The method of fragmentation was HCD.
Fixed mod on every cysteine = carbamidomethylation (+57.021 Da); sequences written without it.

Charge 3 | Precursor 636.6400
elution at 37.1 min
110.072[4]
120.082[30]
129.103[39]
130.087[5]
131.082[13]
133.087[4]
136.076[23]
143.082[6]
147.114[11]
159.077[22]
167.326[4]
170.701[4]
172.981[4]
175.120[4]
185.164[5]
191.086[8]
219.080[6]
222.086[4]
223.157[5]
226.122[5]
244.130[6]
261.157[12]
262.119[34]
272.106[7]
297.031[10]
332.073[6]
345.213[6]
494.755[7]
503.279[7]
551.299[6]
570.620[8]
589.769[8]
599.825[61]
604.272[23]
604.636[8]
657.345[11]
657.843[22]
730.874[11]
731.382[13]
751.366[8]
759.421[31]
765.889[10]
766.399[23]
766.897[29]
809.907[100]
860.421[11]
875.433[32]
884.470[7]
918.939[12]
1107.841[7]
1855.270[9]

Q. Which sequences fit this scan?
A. ASMSAFDPLKNQDEINK
Chance of being right: 90%

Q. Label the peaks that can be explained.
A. 120.082 = Imm-F; 129.103 = y1-H2O; 130.087 = y1-NH3; 131.082 = y2++; 147.114 = y1; 159.077 = b2; 191.086 = internal SM-CO; 219.080 = internal SM; 244.130 = y2-NH3; 261.157 = y2; 262.119 = a3; 272.106 = b3-H2O; 494.755 = y8++; 503.279 = y4; 551.299 = y9++; 599.825 = y10++; 657.345 = y11++; 730.874 = y12++; 731.382 = y12++ isotope; 766.399 = y13++; 766.897 = y13++ isotope; 809.907 = y14++; 860.421 = y7; 875.433 = y15++; 918.939 = y16++

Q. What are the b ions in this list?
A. b2.

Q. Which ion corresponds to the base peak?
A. Peak m/z 809.907 -> y14++: the last 14 residues (SAFDPLKNQDEINK), charge 2+.